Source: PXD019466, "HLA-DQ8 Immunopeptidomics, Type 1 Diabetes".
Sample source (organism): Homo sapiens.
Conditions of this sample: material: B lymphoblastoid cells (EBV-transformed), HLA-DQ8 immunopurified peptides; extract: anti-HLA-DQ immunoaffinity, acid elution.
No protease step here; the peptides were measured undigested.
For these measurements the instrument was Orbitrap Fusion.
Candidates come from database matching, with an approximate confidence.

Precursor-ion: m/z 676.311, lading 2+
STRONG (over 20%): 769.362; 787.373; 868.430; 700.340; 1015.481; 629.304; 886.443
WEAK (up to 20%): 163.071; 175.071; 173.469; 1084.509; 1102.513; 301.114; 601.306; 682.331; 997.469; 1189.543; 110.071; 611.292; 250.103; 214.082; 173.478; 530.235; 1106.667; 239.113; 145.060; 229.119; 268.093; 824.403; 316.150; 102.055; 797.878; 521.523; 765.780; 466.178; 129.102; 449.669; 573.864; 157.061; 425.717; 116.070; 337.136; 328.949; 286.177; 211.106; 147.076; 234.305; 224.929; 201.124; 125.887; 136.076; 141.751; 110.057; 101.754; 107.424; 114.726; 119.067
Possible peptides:
1. HTFSGVASVESSSG (99%)
Modified residues: none | Molecular formula: C56H86N16O23 | Cleavages seen: 9 of 13 | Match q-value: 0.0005 | Protein: Alpha-2-HS-glycoprotein (AHSG, P12763) | Position in protein: 313-326 | Species: Bos taurus | Stretches of unproven order: H1-T2, F3-G5, S13-G14
Fragment ions: 102.055 = imm. E, 110.071 = imm. H, 145.060 = y2-H2O, 147.076 = int. SS-CO, 157.061 = int. SS-H2O, 163.071 = y2, 175.071 = int. SS, 201.124 = int. VE-CO, 211.106 = int. VE-H2O, 229.119 = int. VE, 239.113 = b2, 250.103 = y3, 316.150 = int. SVE, 337.136 = y4, 466.178 = y5, 530.235 = b5, 601.306 = a6, 611.292 = b6-H2O, 629.304 = b6, 682.331 = b7-H2O, 700.340 = b7, 769.362 = b8-H2O, 787.373 = b8, 868.430 = b9-H2O, 886.443 = b9, 997.469 = b10-H2O, 1015.481 = b10, 1084.509 = b11-H2O, 1102.513 = b11, 1189.543 = b12